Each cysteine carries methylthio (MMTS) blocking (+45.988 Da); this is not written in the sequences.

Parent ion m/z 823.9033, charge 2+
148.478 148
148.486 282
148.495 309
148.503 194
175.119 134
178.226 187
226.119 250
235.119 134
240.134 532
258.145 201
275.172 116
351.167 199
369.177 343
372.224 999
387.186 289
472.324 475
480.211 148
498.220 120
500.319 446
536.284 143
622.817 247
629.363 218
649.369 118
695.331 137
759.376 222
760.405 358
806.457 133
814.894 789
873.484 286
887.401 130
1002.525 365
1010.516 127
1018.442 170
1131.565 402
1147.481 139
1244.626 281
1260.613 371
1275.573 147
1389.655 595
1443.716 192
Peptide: EKEEEELMEKPQK - confident, 99%
PTMs: none
Molecular formula: C69H115N17O27S
Error: +3.1 ppm
Explained intensity: 69%
Bond coverage: 11 of 12
Source protein: Protein Red (Ik, Q9Z1M8)
Organism: Mus musculus
Order not shown by the fragments: Q12-K13
Annotated peaks:
226.119  int PQ
240.134  b2-H2O
258.145  b2
275.172  y2
369.177  b3-H2O
372.224  y3
387.186  b3
498.220  b4-H2O
500.319  y4
629.363  y5
695.331  y11(2+)
759.376  y12(2+)
760.405  y6
814.894  precursor-H2O(2+)
873.484  y7
887.401  b7
1002.525  y8
1018.442  b8
1131.565  y9
1147.481  b9
1260.613  y10
1275.573  b10
1389.655  y11

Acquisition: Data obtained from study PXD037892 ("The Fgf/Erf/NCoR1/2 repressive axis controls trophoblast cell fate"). This sample is of Mus musculus origin. Sample conditions: strain: TSGFP trophoblast stem cell line; material: trophoblast stem cells; genotype: Tbl1x-3xFlag overexpression; treatment: PD0325901; dose: 3 µM; extract: anti-FLAG co-immunoprecipitation of nuclear extract, on-bead digest; method: Orbitrap Fusion Lumos. enzyme=trypsin. Ion dissociation was performed by HCD.